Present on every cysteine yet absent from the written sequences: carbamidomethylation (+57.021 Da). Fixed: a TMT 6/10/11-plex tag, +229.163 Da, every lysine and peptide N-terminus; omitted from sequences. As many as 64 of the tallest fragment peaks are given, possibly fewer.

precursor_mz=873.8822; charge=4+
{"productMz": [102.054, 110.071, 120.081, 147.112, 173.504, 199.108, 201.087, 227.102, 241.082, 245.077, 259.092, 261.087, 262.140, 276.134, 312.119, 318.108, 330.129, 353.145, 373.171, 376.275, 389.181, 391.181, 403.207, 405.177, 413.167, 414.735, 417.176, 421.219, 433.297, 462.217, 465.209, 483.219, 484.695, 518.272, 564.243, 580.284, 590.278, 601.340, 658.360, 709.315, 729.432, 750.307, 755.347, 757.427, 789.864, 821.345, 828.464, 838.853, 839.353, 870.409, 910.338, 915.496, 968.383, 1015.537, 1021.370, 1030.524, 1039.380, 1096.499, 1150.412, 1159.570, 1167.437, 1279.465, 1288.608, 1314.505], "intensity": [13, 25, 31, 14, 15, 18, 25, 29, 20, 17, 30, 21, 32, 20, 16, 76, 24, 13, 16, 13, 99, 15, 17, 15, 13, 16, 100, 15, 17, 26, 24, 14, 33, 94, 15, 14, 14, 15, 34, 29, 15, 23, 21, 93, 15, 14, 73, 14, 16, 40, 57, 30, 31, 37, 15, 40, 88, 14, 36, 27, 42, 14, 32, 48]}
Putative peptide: LEEGVASDEEAEEAQPGSGPSPEPEGS[Phospho]PPAHP
Chance of being right: 90%
Theoretical neutral mass: 3491.5093 Da | Precursor error: -2.7 ppm | Bonds covered: 12 of 31 | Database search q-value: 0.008 | From protein: Myosin-14 (MYH14, Q7Z406) | Peptide ends: one end was not made by the enzyme
Peaks accounted for:
518.272 → y(5)
757.427 → b(5)
828.464 → b(6)
1030.524 → b(8)
870.409 → y(9)-98
658.360 → b(4)
484.695 → y(9)^2
1288.608 → b(10)
968.383 → y(9)
915.496 → b(7)
1159.570 → b(9)
110.071 → Imm-H
330.129 → EEA internal
403.207 → y(4)-18
312.119 → EEA-18 internal
373.171 → VASD internal
839.353 → y(17)^2 isotope
729.432 → a(5)
789.864 → y(17)-98^2
601.340 → b(3)
421.219 → y(4)
483.219 → PGSGPS internal
1096.499 → y(11)-98
838.853 → y(17)^2
102.054 → Imm-E
413.167 → EPEG internal

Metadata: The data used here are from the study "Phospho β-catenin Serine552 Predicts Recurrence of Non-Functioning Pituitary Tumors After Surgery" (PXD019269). The specimen is from Homo sapiens. The sample: material: pituitary tumour tissue; clinical group: non-functioning pituitary tumour; extract: TiO2 phosphopeptide enrichment; tmt channels: non-invasive/non-recurrent (126), invasive (127, 129), recurrent (130); fraction: bRPLC fraction 12. Proteolysis was carried out with trypsin. The fragmentation method was HCD, and the measurements were made on LTQ Orbitrap.